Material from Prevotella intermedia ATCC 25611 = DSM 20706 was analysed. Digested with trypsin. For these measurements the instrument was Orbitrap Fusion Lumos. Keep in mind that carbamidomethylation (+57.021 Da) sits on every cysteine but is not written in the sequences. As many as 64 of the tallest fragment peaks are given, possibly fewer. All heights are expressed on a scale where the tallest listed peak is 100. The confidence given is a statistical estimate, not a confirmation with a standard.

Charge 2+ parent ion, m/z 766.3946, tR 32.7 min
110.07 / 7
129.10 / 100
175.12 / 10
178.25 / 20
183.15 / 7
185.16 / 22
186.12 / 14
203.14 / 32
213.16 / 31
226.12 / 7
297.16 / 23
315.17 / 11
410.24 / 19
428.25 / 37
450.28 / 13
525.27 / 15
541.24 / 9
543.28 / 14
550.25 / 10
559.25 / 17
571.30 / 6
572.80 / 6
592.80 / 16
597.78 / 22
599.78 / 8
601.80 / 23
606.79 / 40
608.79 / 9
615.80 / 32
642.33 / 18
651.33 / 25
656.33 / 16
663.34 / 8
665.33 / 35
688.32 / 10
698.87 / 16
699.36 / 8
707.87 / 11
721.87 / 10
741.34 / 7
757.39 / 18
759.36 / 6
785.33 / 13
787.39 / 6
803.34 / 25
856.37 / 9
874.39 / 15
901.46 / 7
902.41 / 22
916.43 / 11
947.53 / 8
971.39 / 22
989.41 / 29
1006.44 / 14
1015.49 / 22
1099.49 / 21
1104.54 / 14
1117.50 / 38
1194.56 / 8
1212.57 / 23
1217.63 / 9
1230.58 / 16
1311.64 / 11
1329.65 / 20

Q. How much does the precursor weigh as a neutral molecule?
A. Computed: 1530.775 Da. Method: (m/z − 1.00728) × 2.

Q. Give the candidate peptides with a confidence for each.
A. EGKIN[Deamidated]SEDDKIVLA, 99%

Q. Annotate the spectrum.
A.
203.14: y2
1104.54: y10
1217.63: y11
315.17: b3
428.25: b4
543.28: b5
874.39: b8
989.41: b9
1117.50: b10
559.25: b10^2
1230.58: b11
615.80: b11^2
1329.65: b12
665.33: b12^2
721.87: b13^2
297.16: b3-H2O
410.24: b4-H2O
525.27: b5-H2O
741.34: b7-H2O
856.37: b8-H2O
971.39: b9-H2O
1099.49: b10-H2O
550.25: b10-H2O^2
1212.57: b11-H2O
606.79: b11-H2O^2
1311.64: b12-H2O
656.33: b12-H2O^2
757.39: parent-H2O^2
185.16: internal IV-CO
186.12: internal GK
213.16: internal IV

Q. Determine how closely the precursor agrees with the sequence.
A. A theoretical m/z of 766.3961 puts the error at -2.0 ppm.